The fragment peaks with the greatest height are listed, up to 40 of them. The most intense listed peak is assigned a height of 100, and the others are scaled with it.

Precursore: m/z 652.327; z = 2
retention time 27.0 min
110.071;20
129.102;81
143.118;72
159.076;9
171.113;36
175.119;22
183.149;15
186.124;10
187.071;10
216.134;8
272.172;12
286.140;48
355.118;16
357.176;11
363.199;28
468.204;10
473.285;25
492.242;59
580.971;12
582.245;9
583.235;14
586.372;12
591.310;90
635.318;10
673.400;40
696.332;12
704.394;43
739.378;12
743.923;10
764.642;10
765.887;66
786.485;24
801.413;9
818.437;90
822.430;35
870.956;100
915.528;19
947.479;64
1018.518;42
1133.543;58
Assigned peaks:
143.118  a2
159.076  int(DA-CO)
171.113  b2
175.119  y1
187.071  int(DA)
286.140  b3
357.176  b4
363.199  y3
492.242  y4
583.235  b6-NH3
591.310  y5
704.394  y6
801.413  y7-NH3
818.437  y7
947.479  y8
1018.518  y9
1133.543  y10
Peptide candidates:
- GLDAENLVESTR (confidence 99%)
Elemental formula: C53H90N16O22
Monoisotopic mass: 1302.6416 Da
Species: Akkermansia muciniphila
Measured neutral mass: 1302.639 Da
Order taken from the database: G1-L2, S10-T11
Apparently also in the isolation window: NCHINIGTGKEISIGGLAR, charge 3, m/z 651.68; its peaks: b3 355.118, b4 468.204, y5 473.285, b5 582.245, y6 586.372, y7 673.400, y8 786.485, y9 915.528

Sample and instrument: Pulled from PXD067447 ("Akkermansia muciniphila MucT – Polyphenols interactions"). Species of origin: Akkermansia muciniphila ATCC BAA-835. Sample details: strain: MucT (ATCC BAA-835); material: cells; medium: basal medium; treatment: vehicle control; time: 12 h. The protein sample was treated with trypsin for digestion. Tandem mass spectra were obtained on Orbitrap Exploris 480 by means of HCD fragmentation.